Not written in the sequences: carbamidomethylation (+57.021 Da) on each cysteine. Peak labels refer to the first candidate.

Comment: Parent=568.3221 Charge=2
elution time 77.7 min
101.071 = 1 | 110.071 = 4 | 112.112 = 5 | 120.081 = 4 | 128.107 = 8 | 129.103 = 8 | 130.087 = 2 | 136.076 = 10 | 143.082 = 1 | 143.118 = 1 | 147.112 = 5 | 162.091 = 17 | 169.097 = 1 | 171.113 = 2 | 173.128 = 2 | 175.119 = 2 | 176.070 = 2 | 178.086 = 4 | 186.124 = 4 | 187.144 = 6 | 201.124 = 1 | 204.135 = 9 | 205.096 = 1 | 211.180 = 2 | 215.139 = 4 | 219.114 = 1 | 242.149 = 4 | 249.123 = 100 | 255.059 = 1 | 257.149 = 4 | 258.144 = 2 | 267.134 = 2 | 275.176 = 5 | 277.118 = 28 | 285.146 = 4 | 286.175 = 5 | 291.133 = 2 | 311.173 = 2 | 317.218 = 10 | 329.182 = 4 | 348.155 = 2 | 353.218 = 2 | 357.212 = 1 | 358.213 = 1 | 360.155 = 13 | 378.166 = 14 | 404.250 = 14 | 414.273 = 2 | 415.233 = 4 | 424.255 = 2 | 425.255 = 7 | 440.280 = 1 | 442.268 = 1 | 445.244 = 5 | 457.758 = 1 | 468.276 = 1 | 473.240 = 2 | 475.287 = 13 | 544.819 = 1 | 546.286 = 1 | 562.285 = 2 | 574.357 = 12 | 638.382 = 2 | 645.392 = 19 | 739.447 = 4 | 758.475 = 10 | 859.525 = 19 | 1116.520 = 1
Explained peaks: 147.112 y1 +K | 204.135 y2 +G | 317.218 y3 +L | 404.250 y4 +S | 475.287 y5 +A | 574.357 y6 +V | 645.392 y7 +A | 758.475 y8 +I | 859.525 y9 +T | 277.118 b2 +[Delta:H(2)C(2)]-SY | 378.166 b3 +T | 562.285 b5 +IA | 129.103 y1-H2O | 130.087 y1-NH3 | 186.124 y2-H2O | 360.155 b3-H2O | 473.240 b4-H2O | 249.123 a2 | 143.118 int AV-CO | 171.113 int AV | 173.128 int SL-CO | 187.144 int TI-CO | 201.124 int SL | 215.139 int TI | 242.149 int AVA | 258.144 int VAS | 286.175 int TIA | 329.182 int AVAS | 136.076 Imm-Y
Proposed peptides: {"[Delta:H(2)C(2)]-SYTIAVASLGK": "leaning"}

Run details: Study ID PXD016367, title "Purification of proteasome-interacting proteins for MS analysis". The sample was taken from Homo sapiens. The study screens for proteins that interact with the proteasome in human HCT116 cells. Cells with an endogenous PSMD6-EGFP-3xFLAG knock-in and untagged wild-type cells were formaldehyde cross-linked, and proteasome complexes were affinity-purified with anti-FLAG beads for LC-MS/MS, with wild type as the background control. Proteins were digested with trypsin. Acquisition: HCD on Q Exactive.